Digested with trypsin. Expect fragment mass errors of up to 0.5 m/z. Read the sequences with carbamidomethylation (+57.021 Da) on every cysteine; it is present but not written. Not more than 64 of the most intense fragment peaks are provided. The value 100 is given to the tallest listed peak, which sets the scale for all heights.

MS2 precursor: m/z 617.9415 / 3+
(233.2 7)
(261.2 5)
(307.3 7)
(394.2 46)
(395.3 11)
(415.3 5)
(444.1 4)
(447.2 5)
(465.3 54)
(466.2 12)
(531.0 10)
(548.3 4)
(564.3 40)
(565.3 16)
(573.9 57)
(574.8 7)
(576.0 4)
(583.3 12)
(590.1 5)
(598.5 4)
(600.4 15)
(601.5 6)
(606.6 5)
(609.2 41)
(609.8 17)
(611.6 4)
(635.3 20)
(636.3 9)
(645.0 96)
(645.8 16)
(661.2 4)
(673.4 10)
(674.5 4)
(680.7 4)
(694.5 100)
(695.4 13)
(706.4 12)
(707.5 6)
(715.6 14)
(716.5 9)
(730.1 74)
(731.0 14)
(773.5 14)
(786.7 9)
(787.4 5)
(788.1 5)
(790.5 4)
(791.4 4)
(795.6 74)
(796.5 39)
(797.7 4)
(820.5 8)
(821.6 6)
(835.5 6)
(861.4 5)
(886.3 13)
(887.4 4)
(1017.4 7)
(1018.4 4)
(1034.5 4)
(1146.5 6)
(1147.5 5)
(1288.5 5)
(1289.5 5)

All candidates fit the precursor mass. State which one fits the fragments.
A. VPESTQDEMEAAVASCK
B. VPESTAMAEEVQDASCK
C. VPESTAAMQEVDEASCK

The peptide is VPESTQDEMEAAVASCK (A). How many b and y ions match? 13 for A, 6 for B and 6 for C.

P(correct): 99%
What each peak is:
y4^2: 233.2
y2: 307.3
y3: 394.2
y3 M+1: 395.3
y4-H2O: 447.2
y4: 465.3
y4 M+1: 466.2
y10^2: 548.3
y5: 564.3
y5 M+1: 565.3
b10^2: 573.9
b11-H2O^2: 600.4
b11^2: 609.2
y6: 635.3
y6 M+1: 636.3
b12^2: 645.0
b13^2: 694.5
y7: 706.4
y7 M+1: 707.5
b14^2: 730.1
b15^2: 773.5
y8: 835.5
b8: 886.3
b8 M+1: 887.4
b9: 1017.4
b9 M+1: 1018.4
b10: 1146.5
b10 M+1: 1147.5
b12: 1288.5